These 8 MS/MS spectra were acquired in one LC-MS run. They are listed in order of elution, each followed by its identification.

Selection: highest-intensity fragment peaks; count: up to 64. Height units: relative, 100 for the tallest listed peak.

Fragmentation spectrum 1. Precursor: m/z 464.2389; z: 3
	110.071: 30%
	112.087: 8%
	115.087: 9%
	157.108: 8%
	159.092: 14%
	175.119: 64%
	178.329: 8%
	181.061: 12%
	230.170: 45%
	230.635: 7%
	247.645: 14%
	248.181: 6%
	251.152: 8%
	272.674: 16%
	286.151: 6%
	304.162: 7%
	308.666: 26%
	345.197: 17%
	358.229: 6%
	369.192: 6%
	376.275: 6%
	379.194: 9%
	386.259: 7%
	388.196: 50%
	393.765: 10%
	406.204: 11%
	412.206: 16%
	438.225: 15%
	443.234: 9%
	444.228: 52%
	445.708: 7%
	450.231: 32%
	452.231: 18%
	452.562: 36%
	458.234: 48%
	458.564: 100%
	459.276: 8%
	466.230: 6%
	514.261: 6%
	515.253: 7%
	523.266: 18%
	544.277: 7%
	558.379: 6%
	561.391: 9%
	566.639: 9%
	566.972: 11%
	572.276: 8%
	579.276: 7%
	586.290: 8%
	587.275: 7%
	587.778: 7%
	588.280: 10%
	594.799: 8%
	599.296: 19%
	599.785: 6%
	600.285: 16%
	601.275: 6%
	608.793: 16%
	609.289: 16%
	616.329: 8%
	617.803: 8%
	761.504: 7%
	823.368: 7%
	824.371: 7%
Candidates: {"(tmt)-DRDWERER": "very strong"}
Annotation: 175.12 [y1]; 304.16 [y2]; 230.64 [y3++]; 388.20 [y5++]; 445.71 [y6++]; 345.20 [b1]; 251.15 [b2++]; 616.33 [b3]; 308.67 [b3++]; 466.23 [b5++]; 544.28 [b6++]; 608.79 [b7++]; 157.11 [y1-H2O]; 286.15 [y2-H2O]; 443.23 [y3-NH3]; 572.28 [y4-NH3]; 379.19 [y5-H2O++]; 515.25 [y7-NH3++]; 599.30 [b3-NH3]; 600.29 [b7-NH3++]; 458.23 [precursor-H2O+++]; 458.56 [precursor-NH3+++]; 601.28 [int. WERE]; 112.09 [Imm-R-NH3]; 159.09 [Imm-W]; 230.17 [cleaved tag]; 609.29 [b7++ isotope]

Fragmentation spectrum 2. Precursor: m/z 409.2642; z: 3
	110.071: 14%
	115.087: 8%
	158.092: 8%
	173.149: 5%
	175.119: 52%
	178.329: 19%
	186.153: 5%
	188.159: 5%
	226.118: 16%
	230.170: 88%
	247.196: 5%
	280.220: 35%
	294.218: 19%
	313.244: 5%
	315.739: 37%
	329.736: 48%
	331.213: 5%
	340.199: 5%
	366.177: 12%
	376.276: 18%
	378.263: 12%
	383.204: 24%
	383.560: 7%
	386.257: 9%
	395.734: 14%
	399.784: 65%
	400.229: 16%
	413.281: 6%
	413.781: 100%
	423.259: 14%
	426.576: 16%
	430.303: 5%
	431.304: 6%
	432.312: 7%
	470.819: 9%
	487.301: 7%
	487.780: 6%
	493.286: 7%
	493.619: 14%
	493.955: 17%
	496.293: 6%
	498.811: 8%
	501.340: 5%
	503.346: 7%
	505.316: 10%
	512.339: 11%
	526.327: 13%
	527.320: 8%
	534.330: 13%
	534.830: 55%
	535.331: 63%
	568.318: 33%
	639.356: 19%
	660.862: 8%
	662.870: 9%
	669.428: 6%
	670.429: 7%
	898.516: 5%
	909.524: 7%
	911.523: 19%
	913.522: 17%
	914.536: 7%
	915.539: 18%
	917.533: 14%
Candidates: {"(tmt)-K(tmt)APAPQR": "very strong"}
Annotation: 175.12 [y1]; 400.23 [y3]; 568.32 [y5]; 639.36 [y6]; 294.22 [b1++]; 329.74 [b2++]; 378.26 [b3++]; 413.78 [b4++]; 158.09 [y1-NH3]; 383.20 [y3-NH3]; 230.17 [cleaved tag]

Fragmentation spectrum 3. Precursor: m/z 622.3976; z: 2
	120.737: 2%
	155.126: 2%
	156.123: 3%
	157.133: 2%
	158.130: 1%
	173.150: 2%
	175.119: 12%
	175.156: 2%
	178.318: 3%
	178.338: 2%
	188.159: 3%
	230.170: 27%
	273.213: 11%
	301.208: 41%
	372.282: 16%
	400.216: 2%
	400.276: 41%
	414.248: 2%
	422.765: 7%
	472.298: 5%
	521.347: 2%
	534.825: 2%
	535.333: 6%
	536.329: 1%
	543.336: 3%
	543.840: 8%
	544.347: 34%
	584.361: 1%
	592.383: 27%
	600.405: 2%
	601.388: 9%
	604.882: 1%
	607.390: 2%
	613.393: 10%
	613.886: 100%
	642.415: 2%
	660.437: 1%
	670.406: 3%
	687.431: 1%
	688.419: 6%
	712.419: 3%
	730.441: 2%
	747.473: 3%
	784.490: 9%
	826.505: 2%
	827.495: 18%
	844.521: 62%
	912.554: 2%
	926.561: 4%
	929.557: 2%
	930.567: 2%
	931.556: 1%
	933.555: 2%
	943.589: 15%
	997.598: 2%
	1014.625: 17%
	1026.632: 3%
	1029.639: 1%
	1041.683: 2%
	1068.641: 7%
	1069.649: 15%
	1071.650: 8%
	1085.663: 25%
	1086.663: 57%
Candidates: {"(tmt)-AVPSQK(tmt)R": "very strong"}
Annotation: 175.12 [y1]; 660.44 [y3]; 747.47 [y4]; 844.52 [y5]; 422.77 [y5++]; 943.59 [y6]; 472.30 [y6++]; 301.21 [b1]; 400.28 [b2]; 584.36 [b4]; 712.42 [b5]; 730.44 [y4-NH3]; 826.51 [y5-H2O]; 827.50 [y5-NH3]; 414.25 [y5-NH3++]; 926.56 [y6-NH3]; 273.21 [a1]; 372.28 [a2]; 613.39 [precursor-H2O++]; 613.89 [precursor-NH3++]; 670.41 [int. PSQK(tmt)]; 230.17 [cleaved tag]

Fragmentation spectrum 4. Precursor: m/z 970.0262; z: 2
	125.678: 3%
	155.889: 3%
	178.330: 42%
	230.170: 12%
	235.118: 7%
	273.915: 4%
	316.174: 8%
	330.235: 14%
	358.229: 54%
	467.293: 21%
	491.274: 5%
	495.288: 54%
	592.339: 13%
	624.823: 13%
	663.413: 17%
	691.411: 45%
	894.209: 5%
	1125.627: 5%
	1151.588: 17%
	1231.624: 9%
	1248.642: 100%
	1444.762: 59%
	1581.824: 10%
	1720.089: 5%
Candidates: {"(tmt)-QHPVPPPAQNQNQVR": "strong"}
Annotation: 1151.59 [y10]; 1248.64 [y11]; 624.82 [y11++]; 1444.76 [y13]; 1581.82 [y14]; 358.23 [b1]; 495.29 [b2]; 592.34 [b3]; 691.41 [b4]; 1231.62 [y11-NH3]; 330.24 [a1]; 467.29 [a2]; 663.41 [a4]; 235.12 [int. HP]; 230.17 [cleaved tag]

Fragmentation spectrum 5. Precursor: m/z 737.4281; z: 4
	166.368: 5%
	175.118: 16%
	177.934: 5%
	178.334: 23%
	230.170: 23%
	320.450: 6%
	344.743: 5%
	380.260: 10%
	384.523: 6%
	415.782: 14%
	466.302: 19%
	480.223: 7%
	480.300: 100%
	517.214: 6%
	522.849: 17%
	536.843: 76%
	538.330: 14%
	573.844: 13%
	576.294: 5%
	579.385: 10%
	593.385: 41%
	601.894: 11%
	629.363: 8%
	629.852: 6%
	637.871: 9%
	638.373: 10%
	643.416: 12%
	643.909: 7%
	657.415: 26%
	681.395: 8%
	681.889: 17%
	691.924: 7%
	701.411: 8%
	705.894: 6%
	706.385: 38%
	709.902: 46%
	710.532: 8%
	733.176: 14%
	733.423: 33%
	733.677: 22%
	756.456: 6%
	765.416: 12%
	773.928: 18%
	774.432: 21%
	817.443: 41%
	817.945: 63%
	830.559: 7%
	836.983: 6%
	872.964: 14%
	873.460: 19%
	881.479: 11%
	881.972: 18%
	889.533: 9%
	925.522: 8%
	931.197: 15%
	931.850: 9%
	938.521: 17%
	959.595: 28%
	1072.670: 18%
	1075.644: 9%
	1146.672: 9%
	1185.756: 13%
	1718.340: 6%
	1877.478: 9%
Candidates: {"(tmt)-K(tmt)TAAELLQSQGSQAGGSQTLK(tmt)R": "very strong"}
Annotation: 175.12 [y1]; 1075.64 [y8]; 538.33 [y8++]; 1146.67 [y9]; 573.84 [y9++]; 637.87 [y10++]; 681.40 [y11++]; 709.90 [y12++]; 773.93 [y13++]; 817.44 [y14++]; 881.48 [y15++]; 706.39 [y18+++]; 344.74 [b2++]; 380.26 [b3++]; 830.56 [b4]; 415.78 [b4++]; 959.60 [b5]; 480.30 [b5++]; 1072.67 [b6]; 536.84 [b6++]; 1185.76 [b7]; 593.39 [b7++]; 657.42 [b8++]; 836.98 [b12++]; 629.36 [y10-NH3++]; 765.42 [y13-NH3++]; 872.96 [y15-NH3++]; 691.92 [b9-H2O++]; 756.46 [b10-NH3++]; 733.18 [precursor-NH3++++]; 230.17 [cleaved tag]; 638.37 [y10++ isotope]; 733.42 [precursor-NH3++++ isotope]; 733.68 [precursor-NH3++++ 2nd isotope]; 774.43 [y13++ isotope]; 817.95 [y14++ isotope]; 873.46 [y15-NH3++ isotope]

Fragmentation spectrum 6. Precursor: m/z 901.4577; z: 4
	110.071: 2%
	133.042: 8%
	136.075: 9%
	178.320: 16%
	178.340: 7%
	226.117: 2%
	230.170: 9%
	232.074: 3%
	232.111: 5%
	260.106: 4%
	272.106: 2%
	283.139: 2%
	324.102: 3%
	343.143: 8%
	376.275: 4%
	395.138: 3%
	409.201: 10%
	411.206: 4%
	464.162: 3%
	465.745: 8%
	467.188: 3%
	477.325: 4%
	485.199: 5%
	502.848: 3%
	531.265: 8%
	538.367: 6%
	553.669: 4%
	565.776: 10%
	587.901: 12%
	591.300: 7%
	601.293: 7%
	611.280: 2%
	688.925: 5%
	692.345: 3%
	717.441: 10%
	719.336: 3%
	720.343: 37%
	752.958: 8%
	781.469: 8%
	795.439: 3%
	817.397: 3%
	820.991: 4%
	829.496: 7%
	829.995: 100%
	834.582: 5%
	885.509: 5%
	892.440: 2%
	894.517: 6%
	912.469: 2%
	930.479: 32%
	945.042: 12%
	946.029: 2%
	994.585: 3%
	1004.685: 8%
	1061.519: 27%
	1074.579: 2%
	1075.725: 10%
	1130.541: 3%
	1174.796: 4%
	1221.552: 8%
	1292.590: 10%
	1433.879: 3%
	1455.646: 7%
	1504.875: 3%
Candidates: {"(tmt)-MTEEPLMC(cam)AYC(cam)VTEPGAGSDVAGIK(tmt)TK(tmt)": "very strong"}
Annotation: 376.28 [y1]; 477.33 [y2]; 834.58 [y3]; 1004.69 [y5]; 502.85 [y5++]; 1075.73 [y6]; 538.37 [y6++]; 1174.80 [y7]; 587.90 [y7++]; 688.93 [y9++]; 1433.88 [y10]; 717.44 [y10++]; 752.96 [y11++]; 781.47 [y12++]; 830.00 [y13++]; 553.67 [y13+++]; 894.52 [y14++]; 945.04 [y15++]; 994.59 [y16++]; 1074.58 [y17++]; 591.30 [b3]; 720.34 [b4]; 817.40 [b5]; 930.48 [b6]; 1061.52 [b7]; 1221.55 [b8]; 1292.59 [b9]; 1455.65 [b10]; 820.99 [y13-H2O++]; 885.51 [y14-H2O++]; 912.47 [b6-H2O]; 692.35 [a4]; 226.12 [int. PGA]; 232.07 [int. C(cam)A]; 232.11 [int. C(cam)V-CO]; 260.11 [int. C(cam)V]; 283.14 [int. PGAG]; 324.10 [int. YC(cam)]; 395.14 [int. C(cam)AY]; 485.20 [int. PGAGSD]; 133.04 [Imm-C(cam)]; 136.08 [Imm-Y]; 230.17 [cleaved tag]

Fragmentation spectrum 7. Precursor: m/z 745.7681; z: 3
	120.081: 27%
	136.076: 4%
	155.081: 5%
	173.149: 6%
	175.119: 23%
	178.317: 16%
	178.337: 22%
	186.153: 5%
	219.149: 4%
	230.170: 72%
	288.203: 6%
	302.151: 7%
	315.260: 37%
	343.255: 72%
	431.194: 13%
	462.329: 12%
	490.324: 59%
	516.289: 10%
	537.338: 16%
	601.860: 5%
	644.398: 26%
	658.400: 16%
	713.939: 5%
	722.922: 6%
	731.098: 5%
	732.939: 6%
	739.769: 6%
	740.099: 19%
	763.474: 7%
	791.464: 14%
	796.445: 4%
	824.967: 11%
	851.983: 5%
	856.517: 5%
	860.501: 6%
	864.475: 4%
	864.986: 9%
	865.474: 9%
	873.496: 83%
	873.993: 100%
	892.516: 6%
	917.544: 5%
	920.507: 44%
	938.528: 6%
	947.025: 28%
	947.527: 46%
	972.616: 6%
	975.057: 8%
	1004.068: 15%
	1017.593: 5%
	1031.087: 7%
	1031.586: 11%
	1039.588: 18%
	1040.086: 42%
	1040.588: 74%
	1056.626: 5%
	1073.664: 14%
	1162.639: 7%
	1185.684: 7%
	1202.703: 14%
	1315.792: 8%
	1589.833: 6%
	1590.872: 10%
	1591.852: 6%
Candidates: {"(tmt)-LFPGFEIETVK(tmt)NNLR": "very strong"}
Annotation: 175.12 [y1]; 288.20 [y2]; 516.29 [y4]; 972.62 [y6]; 1073.66 [y7]; 537.34 [y7++]; 1202.70 [y8]; 601.86 [y8++]; 1315.79 [y9]; 658.40 [y9++]; 722.92 [y10++]; 796.45 [y11++]; 824.97 [y12++]; 873.50 [y13++]; 947.03 [y14++]; 343.26 [b1]; 490.32 [b2]; 644.40 [b4]; 791.46 [b5]; 920.51 [b6]; 1162.64 [b8]; 860.50 [b11++]; 1031.09 [b14++]; 856.52 [y5-NH3]; 1056.63 [y7-NH3]; 1185.68 [y8-NH3]; 864.48 [y13-H2O++]; 864.99 [y13-NH3++]; 315.26 [a1]; 462.33 [a2]; 763.47 [a5]; 892.52 [a6]; 739.77 [precursor-H2O+++]; 740.10 [precursor-NH3+++]; 155.08 [int. PG]; 302.15 [int. FPG]; 431.19 [int. PGFE]; 120.08 [Imm-F]; 230.17 [cleaved tag]; 873.99 [y13++ isotope]; 947.53 [y14++ isotope]; 1031.59 [b14++ isotope]

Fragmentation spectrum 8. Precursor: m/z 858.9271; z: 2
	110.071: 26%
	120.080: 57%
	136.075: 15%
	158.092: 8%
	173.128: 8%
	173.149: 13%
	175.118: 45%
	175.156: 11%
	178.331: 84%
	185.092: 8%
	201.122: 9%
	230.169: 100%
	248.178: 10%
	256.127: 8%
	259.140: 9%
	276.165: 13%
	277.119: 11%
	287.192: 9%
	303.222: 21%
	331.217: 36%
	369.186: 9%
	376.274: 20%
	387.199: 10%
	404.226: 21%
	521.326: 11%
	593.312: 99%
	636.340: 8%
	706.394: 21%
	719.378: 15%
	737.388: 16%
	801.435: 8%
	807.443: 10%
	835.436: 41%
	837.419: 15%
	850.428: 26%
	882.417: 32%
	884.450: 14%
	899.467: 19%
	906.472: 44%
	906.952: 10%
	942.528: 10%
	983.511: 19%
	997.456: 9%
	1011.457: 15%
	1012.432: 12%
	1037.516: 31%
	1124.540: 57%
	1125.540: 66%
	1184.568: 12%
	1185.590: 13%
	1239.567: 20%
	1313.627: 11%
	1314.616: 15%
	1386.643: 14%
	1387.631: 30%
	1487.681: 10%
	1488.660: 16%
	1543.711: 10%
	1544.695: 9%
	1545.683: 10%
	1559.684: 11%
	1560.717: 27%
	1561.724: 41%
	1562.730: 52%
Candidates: {"(tmt)-TFDLEAMFEQTR": "very strong"}
Annotation: 175.12 [y1]; 276.17 [y2]; 404.23 [y3]; 882.42 [y7]; 1011.46 [y8]; 1124.54 [y9]; 1239.57 [y10]; 1386.64 [y11]; 331.22 [b1]; 593.31 [b3]; 706.39 [b4]; 835.44 [b5]; 906.47 [b6]; 1037.52 [b7]; 1184.57 [b8]; 1313.63 [b9]; 158.09 [y1-NH3]; 259.14 [y2-NH3]; 387.20 [y3-NH3]; 303.22 [a1]; 807.44 [a5]; 277.12 [int. FE]; 120.08 [Imm-F]; 230.17 [cleaved tag]; 1125.54 [y9 isotope]

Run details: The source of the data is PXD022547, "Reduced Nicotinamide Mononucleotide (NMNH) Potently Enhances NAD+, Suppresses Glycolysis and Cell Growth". Organism of origin: Homo sapiens. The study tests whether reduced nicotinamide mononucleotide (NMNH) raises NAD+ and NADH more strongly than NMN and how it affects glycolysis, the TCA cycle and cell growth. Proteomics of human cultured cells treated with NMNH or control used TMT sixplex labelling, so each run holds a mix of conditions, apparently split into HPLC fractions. The sample: material: cultured cells. Enzyme used for proteolysis: trypsin. Acquisition: HCD on Orbitrap Fusion Lumos.